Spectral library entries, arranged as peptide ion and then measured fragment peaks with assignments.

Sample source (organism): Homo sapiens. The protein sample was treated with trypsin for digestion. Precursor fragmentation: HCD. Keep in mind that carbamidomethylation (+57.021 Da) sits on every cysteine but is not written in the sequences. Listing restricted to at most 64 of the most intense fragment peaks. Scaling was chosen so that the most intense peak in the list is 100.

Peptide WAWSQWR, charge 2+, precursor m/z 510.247
	117.057;2
	120.082;3
	129.102;1
	130.065;29
	132.081;14
	136.076;2
	142.065;1
	158.097;17
	159.092;54 imm(W)
	168.081;2
	170.060;9
	171.092;2
	175.119;8 y1
	184.076;2
	185.108;9
	187.087;6
	187.108;4
	201.103;3
	213.103;15
	230.129;40 a2
	241.097;16
	258.124;36 b2
	268.108;3
	271.123;3
	273.139;1
	328.145;3
	344.171;2 y2-NH3
	361.199;12 y2
	371.187;4
	399.182;13
	427.176;3
	444.205;4 b3
	463.807;2
	481.817;3
	487.737;4
	489.258;11 y3
	501.735;2 p-NH3(2+)
	502.236;2 p-NH3(2+) isotope
	559.266;2 y4-NH3
	576.290;66 y4
	631.297;1
	744.364;2 y5-H2O
	745.343;4 y5-NH3
	762.369;100 y5
	804.397;2
	816.382;4 y6-NH3
	833.407;30 y6
	873.406;4
	888.415;4
Match confidence: secure, 99%

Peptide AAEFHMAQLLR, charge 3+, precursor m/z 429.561
	110.072;26 imm(H)
	115.087;79 a2
	120.081;7 imm(F)
	143.082;49 b2
	158.092;4 y1-NH3
	173.092;6 int(AE-CO)
	175.119;31 y1
	193.109;5
	201.087;7 int(AE)
	208.954;28
	210.951;4
	229.101;3
	231.113;4
	249.124;6
	257.140;4 int(FH-CO)
	268.108;6
	269.107;14 int(HM)
	271.177;3 y2-NH3
	272.125;3 b3
	272.172;9
	285.135;31 int(FH)
	288.203;20 y2
	318.922;15
	320.920;4
	341.018;18
	359.029;22
	368.173;6
	371.242;3
	376.169;7
	396.167;39 int(EFH-H2O)
	401.288;28 y3
	414.178;26 int(EFH)
	416.178;8 int(FHM)
	434.745;20 y7(2+)
	457.219;5
	461.258;3
	473.291;3
	485.215;7 int(AEFH)
	485.285;5
	489.252;6
	499.215;3
	508.279;9 y8(2+)
	512.321;6 y4-NH3
	527.207;11
	529.346;32 y4
	540.257;3
	545.218;6 int(EFHM)
	555.285;3
	563.796;23 y9-H2O(2+)
	572.799;12 y9(2+)
	598.246;8
	600.384;90 y5
	602.398;4
	608.320;18 y10(2+)
	616.254;11
	657.360;3
	687.292;4 b6
	714.399;3 y6-NH3
	726.306;4
	731.424;100 y6
	758.331;3 b7
	839.391;4
	868.483;18 y7
	1015.554;4 y8
Match confidence: secure, 99%

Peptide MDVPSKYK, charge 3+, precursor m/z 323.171
	127.088;5
	129.103;40 y1-H2O
	130.087;6 y1-NH3
	136.077;4 imm(Y)
	142.087;5
	147.114;9 y1
	157.098;2
	169.098;5
	170.082;1
	174.059;3
	184.104;2
	185.093;3
	187.109;100
	193.140;4
	200.104;3
	201.070;4
	213.993;5
	215.104;11
	216.136;7
	218.615;3
	219.081;3 a2
	230.012;7
	232.004;3
	242.001;2
	242.188;2
	245.638;2
	247.076;7 b2
	247.146;2
	264.982;21
	270.146;9
	275.210;1
	292.168;4 y2-H2O
	294.200;4
	298.141;7
	301.167;4
	301.497;2
	302.678;15 y5-H2O(2+)
	306.993;17
	307.170;16
	310.178;17 y2
	311.683;56 y5(2+)
	317.496;3 p-NH3(3+)
	379.201;2 int(SKY)
	388.294;3
	389.183;1
	399.750;2
	403.236;1
	407.195;1
	409.728;2 y7-H2O(2+)
	418.734;2 y7(2+)
	438.274;6 y3
	448.258;1
	458.240;5
	476.254;12 int(PSKY)
	488.201;2
	494.266;6
	498.343;1
	499.330;1
	507.297;3 y4-H2O
	525.307;14 y4
	535.290;2
	587.390;3
	604.349;6 y5-H2O
	622.360;66 y5
Match confidence: secure, 99%